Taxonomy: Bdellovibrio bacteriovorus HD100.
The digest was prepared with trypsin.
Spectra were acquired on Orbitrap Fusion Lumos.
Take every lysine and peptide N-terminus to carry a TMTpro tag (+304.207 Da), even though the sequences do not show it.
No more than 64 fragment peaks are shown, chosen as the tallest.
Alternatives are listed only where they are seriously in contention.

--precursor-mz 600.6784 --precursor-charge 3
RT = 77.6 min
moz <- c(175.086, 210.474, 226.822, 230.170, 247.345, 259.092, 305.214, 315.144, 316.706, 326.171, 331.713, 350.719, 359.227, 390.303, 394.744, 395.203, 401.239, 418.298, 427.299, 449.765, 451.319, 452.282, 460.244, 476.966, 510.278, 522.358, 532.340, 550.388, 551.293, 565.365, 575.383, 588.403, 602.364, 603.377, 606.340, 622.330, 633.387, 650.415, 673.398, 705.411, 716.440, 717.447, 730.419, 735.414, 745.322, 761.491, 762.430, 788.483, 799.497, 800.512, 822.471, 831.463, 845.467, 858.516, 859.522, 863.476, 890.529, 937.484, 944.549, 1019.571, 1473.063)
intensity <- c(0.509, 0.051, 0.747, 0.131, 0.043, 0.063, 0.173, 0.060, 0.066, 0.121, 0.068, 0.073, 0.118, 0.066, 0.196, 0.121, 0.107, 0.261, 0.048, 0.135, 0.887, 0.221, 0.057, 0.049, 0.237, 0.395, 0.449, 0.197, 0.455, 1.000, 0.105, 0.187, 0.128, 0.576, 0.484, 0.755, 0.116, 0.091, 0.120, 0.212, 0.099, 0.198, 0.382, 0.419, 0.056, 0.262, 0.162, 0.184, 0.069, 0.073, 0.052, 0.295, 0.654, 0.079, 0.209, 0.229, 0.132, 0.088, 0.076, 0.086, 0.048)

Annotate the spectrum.
305.214 -> tag ion, 326.171 -> internal PVE, 451.319 -> y1, 452.282 -> b1, 522.358 -> y2, 565.365 -> b2, 633.387 -> y3-NH3, 650.415 -> y3, 761.491 -> b4, 890.529 -> b5, 1019.571 -> b6

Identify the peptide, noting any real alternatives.
FIPVEEMQAK - 0.99

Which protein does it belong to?
peptide-methionine (R)-S-oxide reductase (Bd1365, Q6MN95), residues 148 to 157.

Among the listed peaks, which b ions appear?
b1, b2, b4, b5 and b6.

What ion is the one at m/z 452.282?
It is b1 at m/z 452.282: the first residue (F), charge 1+.

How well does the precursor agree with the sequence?
The error is -0.8 ppm relative to the theoretical m/z of 600.6789.